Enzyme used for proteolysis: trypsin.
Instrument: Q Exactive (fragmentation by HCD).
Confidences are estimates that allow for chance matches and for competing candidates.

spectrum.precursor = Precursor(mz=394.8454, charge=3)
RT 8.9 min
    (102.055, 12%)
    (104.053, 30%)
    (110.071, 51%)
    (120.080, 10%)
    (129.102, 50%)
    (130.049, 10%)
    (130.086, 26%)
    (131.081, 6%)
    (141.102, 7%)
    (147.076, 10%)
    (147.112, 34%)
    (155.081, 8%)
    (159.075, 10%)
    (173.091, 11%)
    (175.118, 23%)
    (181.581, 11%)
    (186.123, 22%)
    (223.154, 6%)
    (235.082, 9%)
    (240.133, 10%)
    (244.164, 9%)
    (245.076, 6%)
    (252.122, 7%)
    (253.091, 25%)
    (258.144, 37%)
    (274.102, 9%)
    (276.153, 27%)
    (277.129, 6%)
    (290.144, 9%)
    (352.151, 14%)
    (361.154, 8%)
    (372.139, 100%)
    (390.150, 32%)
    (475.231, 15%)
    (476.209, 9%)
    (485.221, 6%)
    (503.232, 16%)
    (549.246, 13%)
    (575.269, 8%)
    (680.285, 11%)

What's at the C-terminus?
Residue: lysine (K).

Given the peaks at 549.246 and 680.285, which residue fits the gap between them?
Measured gap 131.039 versus residue mass 131.040: a match to methionine (M).

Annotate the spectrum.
[(102.055, "Imm-E"), (104.053, "Imm-M"), (110.071, "Imm-H"), (129.102, "y1-H2O"), (130.086, "y1-NH3"), (131.081, "internal SA-CO"), (147.112, "y1"), (159.075, "internal SA"), (235.082, "b2-H2O"), (245.076, "internal DE"), (252.122, "b4²⁺"), (253.091, "b2"), (258.144, "y2-H2O"), (274.102, "internal SAD"), (276.153, "y2"), (352.151, "b6-H2O²⁺"), (361.154, "b6²⁺"), (372.139, "b3-H2O"), (390.150, "b3"), (485.221, "b4-H2O"), (503.232, "b4"), (549.246, "y5"), (680.285, "y6")]

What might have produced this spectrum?
HDHIMSADEK, probability 0.99

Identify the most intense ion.
What appears at m/z 372.139 is b3-H2O, namely the first 3 residues (HDH), charge 1+ after loss of water.